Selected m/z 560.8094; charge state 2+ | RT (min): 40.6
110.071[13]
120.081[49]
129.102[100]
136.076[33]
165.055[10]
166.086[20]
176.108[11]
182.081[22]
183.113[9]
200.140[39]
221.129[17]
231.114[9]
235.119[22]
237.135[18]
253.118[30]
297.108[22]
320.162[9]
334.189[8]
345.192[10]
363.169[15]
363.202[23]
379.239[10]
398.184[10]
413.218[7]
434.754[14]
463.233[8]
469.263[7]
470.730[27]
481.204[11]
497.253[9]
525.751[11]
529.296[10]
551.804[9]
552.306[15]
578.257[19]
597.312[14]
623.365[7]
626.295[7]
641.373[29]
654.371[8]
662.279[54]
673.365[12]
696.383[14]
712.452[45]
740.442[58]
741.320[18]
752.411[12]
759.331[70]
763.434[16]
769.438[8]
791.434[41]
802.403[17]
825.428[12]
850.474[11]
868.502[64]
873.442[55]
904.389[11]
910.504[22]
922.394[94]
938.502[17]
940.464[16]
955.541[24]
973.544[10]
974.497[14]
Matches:
#1 RKLNEVQSF (confident)
Modified residues: none; Calculated mass: 1119.6037 Da; Intensity explained: 27%; Cleavages seen: 4 of 8; From protein: Endosome-associated-trafficking regulator 1 (ENTR1, Q96C92); Residues: 283-291; Measured neutral mass: 1119.604 Da; Order taken from the database: R1-E5
Peak annotations:
166.086	y1
253.118	y2
641.373	b5
740.442	b6
868.502	b7
434.754	b7++
955.541	b8
363.169	y3-H2O
623.365	b5-H2O
938.502	b8-NH3
469.263	b8-H2O++
712.452	a6
551.804	precursor-H2O++
120.081	imm(F)
Apparently also in the isolation window: AKYPHVEDY, 2+, precursor 561.27. Ions: y1 182.081, b2 200.140, y2 297.108, b3 363.202, b5 597.312, y5 662.279, b6 696.383, y6 759.331, b7 825.428, y7 922.394

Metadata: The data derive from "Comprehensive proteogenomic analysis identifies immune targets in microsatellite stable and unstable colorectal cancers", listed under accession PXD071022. The sample material stems from Homo sapiens. Sample details: material: primary tumor tissue (colon); clinical group: colorectal adenocarcinoma; extract: HLA class I peptides (W6/32 immunoprecipitation). These peptides were analyzed without prior protease digestion. Measurements were performed with Orbitrap Ascend as the instrument.